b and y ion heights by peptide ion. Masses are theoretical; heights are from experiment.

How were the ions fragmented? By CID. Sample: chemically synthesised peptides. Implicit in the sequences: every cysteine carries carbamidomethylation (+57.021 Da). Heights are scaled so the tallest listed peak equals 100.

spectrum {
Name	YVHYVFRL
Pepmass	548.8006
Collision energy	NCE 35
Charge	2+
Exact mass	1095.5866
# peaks
417.735, 100 y6 2+
697.403, 31 y5
400.198, 17 b3
534.340, 16 y4
483.253, 13 b7 2+
834.462, 12 y6
435.271, 6 y3
467.269, 4 y7 2+
563.261, 3 b4
662.330, 3 b5
263.139, 1 b2
}

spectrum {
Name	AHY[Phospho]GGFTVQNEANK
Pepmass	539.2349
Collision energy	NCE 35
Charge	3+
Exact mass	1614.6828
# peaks
521.213, 100 b9 2+
703.337, 32 y6
457.184, 19 b8 2+
575.278, 15 y5
735.296, 12 b13 2+
461.235, 9 y4
509.154, 9 b4
704.301, 9 y12 2+
452.133, 8 b3
352.172, 7 y6 2+
407.650, 7 b7 2+
678.274, 7 b12 2+
261.156, 6 y2
401.706, 6 y7 2+
642.756, 6 b11 2+
814.292, 6 b7
332.193, 5 y3
713.244, 5 b6
802.405, 5 y7
226.570, 4 b3 2+
357.126, 4 b6 2+
525.764, 4 y9 2+
913.360, 4 b8
288.143, 3 y5 2+
578.235, 3 b10 2+
209.103, 2 b2
231.121, 2 y4 2+
283.592, 2 b5 2+
582.786, 2 y11 2+
903.453, 2 y8
554.275, 1 y10 2+
566.176, 1 b5
}

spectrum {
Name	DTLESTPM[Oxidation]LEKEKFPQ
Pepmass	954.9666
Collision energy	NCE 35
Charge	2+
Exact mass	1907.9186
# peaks
833.406, 100 b14 2+
1665.804, 98 b14
897.453, 81 y15 2+
1262.645, 79 y10
881.932, 57 b15 2+
1518.736, 53 b13
391.198, 32 y3
776.430, 32 y6
725.866, 29 y12 2+
846.929, 25 y14 2+
905.473, 24 y7
1390.641, 23 b12
631.303, 14 b11 2+
1133.503, 14 b10
759.871, 13 b13 2+
1363.693, 13 y11
648.335, 11 y5
459.209, 10 b4
519.293, 10 y4
647.288, 10 b6
790.387, 10 y13 2+
891.376, 10 b8
1018.557, 10 y8
1450.725, 9 y12
695.824, 5 b12 2+
1004.461, 5 b9
1165.592, 5 y9
546.241, 4 b5
330.166, 3 b3
682.350, 3 y11 2+
1261.598, 3 b11
744.341, 2 b7
1579.767, 2 y13
509.782, 1 y8 2+
}

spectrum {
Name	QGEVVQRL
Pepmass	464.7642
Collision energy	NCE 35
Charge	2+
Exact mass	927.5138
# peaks
416.262, 100 y3
515.330, 91 y4
288.203, 36 y2
614.398, 23 y5
399.217, 18 b7 2+
315.130, 14 b3
414.198, 9 b4
743.441, 9 y6
}

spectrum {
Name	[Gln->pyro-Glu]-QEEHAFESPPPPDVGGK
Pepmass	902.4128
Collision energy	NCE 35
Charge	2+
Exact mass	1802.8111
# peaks
863.462, 100 y9
854.332, 46 b7
941.364, 42 b8
950.494, 38 y10
578.221, 35 b5
1226.605, 31 y12
725.289, 28 b6
766.409, 27 y8
507.183, 26 b4
1079.537, 20 y11
669.357, 19 y7
1444.602, 16 b13
1297.642, 13 y13
360.224, 12 y4
1038.416, 8 b9
572.304, 7 y6
717.854, 6 y14 2+
1135.469, 6 b10
1543.670, 6 b14
782.376, 3 y15 2+
846.897, 2 y16 2+
1232.522, 2 b11
1600.691, 2 b15
1657.713, 2 b16
261.156, 1 y3
475.251, 1 y5
}

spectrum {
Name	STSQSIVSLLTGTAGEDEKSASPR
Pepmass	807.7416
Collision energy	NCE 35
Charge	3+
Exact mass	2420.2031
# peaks
909.466, 100 y18 2+
1009.524, 48 y20 2+
1117.610, 46 b11
859.931, 43 y17 2+
759.873, 24 y15 2+
966.008, 24 y19 2+
703.362, 23 b7
652.807, 21 y13 2+
790.394, 19 b8
1073.553, 15 y21 2+
624.297, 6 y12 2+
816.415, 5 y16 2+
573.773, 4 y11 2+
604.294, 4 b6
774.410, 4 y7
903.478, 4 b9
491.210, 3 b5
517.273, 3 y5
538.254, 3 y10 2+
1016.562, 3 b10
387.709, 2 y7 2+
404.178, 2 b4
509.744, 2 y9 2+
889.437, 2 y8
1075.501, 2 y10
272.172, 1 y2
323.188, 1 y6 2+
359.204, 1 y3
445.222, 1 y8 2+
996.492, 1 b20 2+
1018.480, 1 y9
}